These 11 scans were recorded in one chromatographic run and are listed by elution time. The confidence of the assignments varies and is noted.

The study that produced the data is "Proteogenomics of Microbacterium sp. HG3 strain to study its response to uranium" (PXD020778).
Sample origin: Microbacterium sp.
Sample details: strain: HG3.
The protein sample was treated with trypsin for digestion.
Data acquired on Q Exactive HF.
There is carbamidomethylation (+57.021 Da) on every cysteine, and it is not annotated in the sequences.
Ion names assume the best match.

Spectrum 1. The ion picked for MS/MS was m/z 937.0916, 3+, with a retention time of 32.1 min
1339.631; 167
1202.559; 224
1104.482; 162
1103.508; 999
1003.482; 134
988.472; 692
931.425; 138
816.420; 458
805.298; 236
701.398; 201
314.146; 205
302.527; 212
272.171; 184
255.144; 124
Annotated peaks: 272.171 is y(2) +PR, 701.398 is y(6), 816.420 is y(7) +D, 988.472 is y(9) +GD, 1103.508 is y(10) +D, 1202.559 is y(11) +V, 1339.631 is y(12) +H, 314.146 is b(4), 805.298 is b(9), 255.144 is y(2)-NH3, 931.425 is precursor-NH3+++
Best candidate: GAANSDSSDPLRPSDHVDGDDSITQPR (strong, 90%)
Formula: C112H177N37O48
Cleavages seen: 9 of 26

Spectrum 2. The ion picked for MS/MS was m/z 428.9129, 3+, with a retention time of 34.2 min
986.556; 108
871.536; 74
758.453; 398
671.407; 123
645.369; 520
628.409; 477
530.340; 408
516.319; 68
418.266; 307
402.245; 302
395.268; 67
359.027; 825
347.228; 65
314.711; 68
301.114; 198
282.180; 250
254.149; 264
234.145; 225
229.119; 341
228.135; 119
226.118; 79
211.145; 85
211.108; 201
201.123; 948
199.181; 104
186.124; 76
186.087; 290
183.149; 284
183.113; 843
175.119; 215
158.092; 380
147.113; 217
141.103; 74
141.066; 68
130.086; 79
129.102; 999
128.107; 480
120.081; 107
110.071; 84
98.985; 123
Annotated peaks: 175.119 is y(1) +R, 402.245 is y(4) +GVA, 530.340 is y(5) +K, 645.369 is y(6) +D, 758.453 is y(7) +I, 871.536 is y(8) +I, 986.556 is y(9) +D, 228.135 is b(2) +LN, 158.092 is y(1)-NH3, 211.108 is b(2)-NH3, 301.114 is internal NAD
Best candidate: LNADIIDKGVAR (very strong, 99%)
Formula: C55H97N17O18
Cleavages seen: 8 of 11

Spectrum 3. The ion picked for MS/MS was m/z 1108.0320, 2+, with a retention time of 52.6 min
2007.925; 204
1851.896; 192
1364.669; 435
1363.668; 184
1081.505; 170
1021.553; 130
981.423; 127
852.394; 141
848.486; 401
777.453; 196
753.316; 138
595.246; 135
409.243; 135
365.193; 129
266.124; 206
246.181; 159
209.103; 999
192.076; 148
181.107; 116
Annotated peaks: 246.181 is y(2) +VK, 409.243 is y(3) +Y, 777.453 is y(7), 848.486 is y(8) +A, 1363.668 is y(13), 209.103 is b(2) +AH, 266.124 is b(3) +G, 365.193 is b(4) +V, 595.246 is b(6) +DD, 753.316 is b(8) +SA, 852.394 is b(9) +V, 981.423 is b(10) +E, 181.107 is a(2)
Best candidate: AHGVDDSAVEVDGDAPTGLYVK (very strong, 99%)
Formula: C95H147N25O36
Cleavages seen: 11 of 21

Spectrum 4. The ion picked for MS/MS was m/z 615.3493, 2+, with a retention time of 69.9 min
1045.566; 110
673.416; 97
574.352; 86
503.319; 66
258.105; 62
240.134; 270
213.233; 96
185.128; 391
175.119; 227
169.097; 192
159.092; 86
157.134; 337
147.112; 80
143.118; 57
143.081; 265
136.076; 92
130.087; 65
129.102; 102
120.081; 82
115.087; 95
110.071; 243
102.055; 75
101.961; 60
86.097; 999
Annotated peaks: 147.112 is y(1) +K, 503.319 is y(5), 574.352 is y(6) +A, 673.416 is y(7) +V, 1045.566 is y(10) +ADW, 185.128 is b(2) +IA, 129.102 is y(1)-H2O, 130.087 is y(1)-NH3, 157.134 is a(2), 115.087 is internal AA-CO, 143.081 is internal AA, 258.105 is internal AAD, 86.097 is imm(L/I), 159.092 is imm(W)
Best candidate: IAADWVAGVSIK (strong, 90%)
Formula: C57H92N14O16
Cleavages seen: 5 of 11

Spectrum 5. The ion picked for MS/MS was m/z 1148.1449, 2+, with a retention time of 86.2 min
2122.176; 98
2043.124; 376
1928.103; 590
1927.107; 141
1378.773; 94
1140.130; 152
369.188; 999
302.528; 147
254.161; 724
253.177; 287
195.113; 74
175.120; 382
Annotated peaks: 175.120 is y(1) +R, 1927.107 is y(19), 254.161 is b(2) +RP, 369.188 is b(3) +D, 2122.176 is y(21)-NH3
Best candidate: RPDAVLGLATGSTPLPVYQALR (weak, 60%) / something unlisted (weak, 40%)

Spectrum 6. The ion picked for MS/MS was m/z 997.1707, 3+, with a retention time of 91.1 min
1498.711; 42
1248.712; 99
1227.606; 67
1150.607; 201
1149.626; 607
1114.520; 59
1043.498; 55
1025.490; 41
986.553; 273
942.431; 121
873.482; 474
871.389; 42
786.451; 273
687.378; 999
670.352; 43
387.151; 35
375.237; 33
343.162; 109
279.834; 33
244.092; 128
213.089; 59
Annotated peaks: 375.237 is y(3) +SLR, 687.378 is y(6) +PSQ, 786.451 is y(7) +V, 873.482 is y(8) +S, 986.553 is y(9) +L, 1149.626 is y(10) +Y, 1248.712 is y(11) +V, 871.389 is b(8), 942.431 is b(9) +A, 1043.498 is b(10) +T, 1114.520 is b(11) +A, 1227.606 is b(12) +L, 1498.711 is b(15) +DGV, 670.352 is y(6)-NH3, 1025.490 is b(10)-H2O, 244.092 is internal DQ, 343.162 is internal VDQ, 387.151 is internal DGVD
Best candidate: TM[+15.9949]AATHELATALDGVDQVYLSVPSQSLR (strong, 90%)
Formula: C128H209N35O45S
Cleavages seen: 13 of 27
From protein: Glycerol-3-phosphate dehydrogenase [NAD(P)+] (gpsA, A0AAJ5SL08)

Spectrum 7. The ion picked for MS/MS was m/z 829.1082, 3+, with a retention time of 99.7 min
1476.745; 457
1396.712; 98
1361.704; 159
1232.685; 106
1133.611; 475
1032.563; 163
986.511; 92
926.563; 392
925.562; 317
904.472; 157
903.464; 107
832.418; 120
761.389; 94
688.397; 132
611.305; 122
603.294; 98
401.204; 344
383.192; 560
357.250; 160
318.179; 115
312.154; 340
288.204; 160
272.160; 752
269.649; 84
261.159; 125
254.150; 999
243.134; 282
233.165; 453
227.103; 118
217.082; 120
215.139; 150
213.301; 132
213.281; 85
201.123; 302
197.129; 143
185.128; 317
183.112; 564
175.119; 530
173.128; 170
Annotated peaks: 175.119 is y(1) +R, 288.204 is y(2) +L, 688.397 is y(6), 904.472 is y(8) +TD, 1032.563 is y(9) +K, 1133.611 is y(10) +T, 1232.685 is y(11) +V, 1476.745 is y(13) +DE, 986.511 is y(18)++, 201.123 is b(2) +LS, 272.160 is b(3) +A, 183.112 is b(2)-H2O, 254.150 is b(3)-H2O, 173.128 is a(2), 185.128 is internal AL, 197.129 is internal PV, 215.139 is internal LE-CO, 217.082 is internal TD, 227.103 is internal EP, 243.134 is internal LE, 312.154 is internal PVD, 383.192 is internal PVDA, 401.204 is internal SALE, 611.305 is internal PVDAID
Best candidate: LSALEPVDAIDEVTKTDLSAELR (very strong, 99%)
Formula: C107H181N27O40
Cleavages seen: 11 of 22

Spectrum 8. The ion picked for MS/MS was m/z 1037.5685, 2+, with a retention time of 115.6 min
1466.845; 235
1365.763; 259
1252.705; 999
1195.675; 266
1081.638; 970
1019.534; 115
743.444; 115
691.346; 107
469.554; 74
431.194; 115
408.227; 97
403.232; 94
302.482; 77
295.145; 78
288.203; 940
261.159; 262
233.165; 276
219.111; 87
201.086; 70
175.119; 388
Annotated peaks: 175.119 is y(1) +R, 288.203 is y(2) +I, 403.232 is y(3) +D, 743.444 is y(6) +NIL, 1081.638 is y(9) +PQI, 1195.675 is y(10) +N, 1252.705 is y(11) +G, 1365.763 is y(12) +I, 1466.845 is y(13) +T, 261.159 is b(2) +LF, 408.227 is b(3) +F, 691.346 is b(6)-H2O, 233.165 is a(2), 201.086 is internal AE, 219.111 is internal FA, 295.145 is internal FF
Best candidate: LFFAETIGNPQINILDIR (very strong, 99%)
Formula: C96H152N24O27
Cleavages seen: 11 of 17

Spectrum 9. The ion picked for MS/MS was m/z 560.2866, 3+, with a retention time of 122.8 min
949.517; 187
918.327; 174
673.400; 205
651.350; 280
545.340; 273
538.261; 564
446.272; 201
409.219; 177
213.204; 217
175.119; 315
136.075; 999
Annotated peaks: 175.119 is y(1) +R, 409.219 is y(3) +AY, 538.261 is y(4) +E, 651.350 is y(5) +I, 949.517 is y(8) +ANL, 136.075 is imm(Y)
Best candidate: AAMDELVANLIEAYR (strong, 90%)
Formula: C73H119N19O24S
Cleavages seen: 5 of 14

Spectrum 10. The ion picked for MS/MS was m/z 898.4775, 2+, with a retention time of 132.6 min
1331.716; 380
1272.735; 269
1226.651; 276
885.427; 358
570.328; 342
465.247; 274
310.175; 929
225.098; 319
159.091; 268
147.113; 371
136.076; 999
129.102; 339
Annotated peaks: 147.113 is y(1) +K, 310.175 is y(2) +Y, 570.328 is y(4) +FL, 1331.716 is y(10), 465.247 is b(4), 885.427 is b(7) +SFW, 129.102 is y(1)-H2O, 1226.651 is y(9)-H2O, 225.098 is internal HS, 136.076 is imm(Y), 159.091 is imm(W)
Best candidate: DVIHSFWIIDFLYK (strong, 90%)
Formula: C90H126N18O21
Cleavages seen: 5 of 13

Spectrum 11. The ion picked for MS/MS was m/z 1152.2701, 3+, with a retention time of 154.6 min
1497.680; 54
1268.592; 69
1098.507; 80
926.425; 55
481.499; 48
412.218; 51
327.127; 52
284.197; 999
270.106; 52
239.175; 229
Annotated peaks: 926.425 is y(8), 1098.507 is y(10) +TA, 1268.592 is y(12) +AV, 284.197 is b(3) +LAV, 270.106 is internal PGD, 327.127 is internal PGDG
Best candidate: LAVIPGDGIGPEVIAEAEKVLDAVTADSDVTFDK (weak, 60%) / something unlisted (weak, 40%)